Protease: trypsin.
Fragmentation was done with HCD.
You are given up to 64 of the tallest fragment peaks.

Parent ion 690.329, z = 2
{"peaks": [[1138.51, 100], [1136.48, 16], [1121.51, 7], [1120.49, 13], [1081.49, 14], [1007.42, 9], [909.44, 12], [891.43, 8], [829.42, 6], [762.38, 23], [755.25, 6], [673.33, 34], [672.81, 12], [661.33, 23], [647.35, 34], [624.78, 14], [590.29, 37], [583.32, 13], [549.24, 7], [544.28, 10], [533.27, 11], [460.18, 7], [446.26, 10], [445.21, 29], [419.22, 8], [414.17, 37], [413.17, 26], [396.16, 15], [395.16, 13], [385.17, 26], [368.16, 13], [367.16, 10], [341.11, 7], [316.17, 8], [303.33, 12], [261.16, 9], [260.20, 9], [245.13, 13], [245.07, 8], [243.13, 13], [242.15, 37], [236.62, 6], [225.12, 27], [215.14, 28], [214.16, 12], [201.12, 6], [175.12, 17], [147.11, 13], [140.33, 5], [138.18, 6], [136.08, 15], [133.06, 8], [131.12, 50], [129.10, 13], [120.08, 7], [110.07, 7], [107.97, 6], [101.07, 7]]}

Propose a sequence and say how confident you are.
LQGGDFTAGNGTGGK [99%]

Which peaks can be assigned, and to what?
y1 (147.11), y3 (261.16), y5 (419.22), y6 (533.27), y7 (590.29), y8 (661.33), y9 (762.38), y10 (909.44), y12 (1081.49), y13 (1138.51), b2 (242.15), y1-H2O (129.10), y10-H2O (891.43), y13-H2O (1120.49), y14-H2O²⁺ (624.78), b2-NH3 (225.12), a2 (214.16), imm. Q (101.07), imm. F (120.08)

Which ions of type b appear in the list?
b2.